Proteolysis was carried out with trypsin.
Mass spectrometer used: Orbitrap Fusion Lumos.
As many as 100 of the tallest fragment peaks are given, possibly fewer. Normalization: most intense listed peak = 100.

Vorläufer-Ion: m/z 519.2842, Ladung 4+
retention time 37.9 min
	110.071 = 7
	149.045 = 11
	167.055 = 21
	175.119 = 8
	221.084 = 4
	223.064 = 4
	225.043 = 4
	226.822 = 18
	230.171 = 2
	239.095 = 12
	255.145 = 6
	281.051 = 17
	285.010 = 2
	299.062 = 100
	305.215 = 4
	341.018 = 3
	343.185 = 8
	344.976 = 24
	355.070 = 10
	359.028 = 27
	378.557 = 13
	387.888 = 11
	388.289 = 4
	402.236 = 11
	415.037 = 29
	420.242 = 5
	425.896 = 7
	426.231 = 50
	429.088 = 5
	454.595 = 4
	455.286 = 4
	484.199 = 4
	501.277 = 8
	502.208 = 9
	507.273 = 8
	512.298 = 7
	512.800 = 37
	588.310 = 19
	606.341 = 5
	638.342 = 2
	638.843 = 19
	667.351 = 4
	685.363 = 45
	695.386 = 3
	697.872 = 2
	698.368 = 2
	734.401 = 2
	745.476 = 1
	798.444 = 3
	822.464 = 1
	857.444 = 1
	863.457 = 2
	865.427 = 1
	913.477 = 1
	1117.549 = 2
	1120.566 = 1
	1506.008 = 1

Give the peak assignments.
175.119  y1+
501.277  y5+
588.310  y6+
685.363  y7+
343.185  y7++
798.444  y8+
913.477  y9+
420.242  b1+
455.286  b3++
512.800  b4++
387.888  b5+++
638.843  b6++
426.231  b6+++
695.386  b7++
255.145  y2-NH3+
667.351  y7-H2O+
110.071  imm. H
305.215  cleaved tag

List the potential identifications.
1) [TMTpro]-DGK[TMTpro]DHDIPSASAPR (0.99)

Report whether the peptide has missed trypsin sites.
Number missed: 1, directly after K3.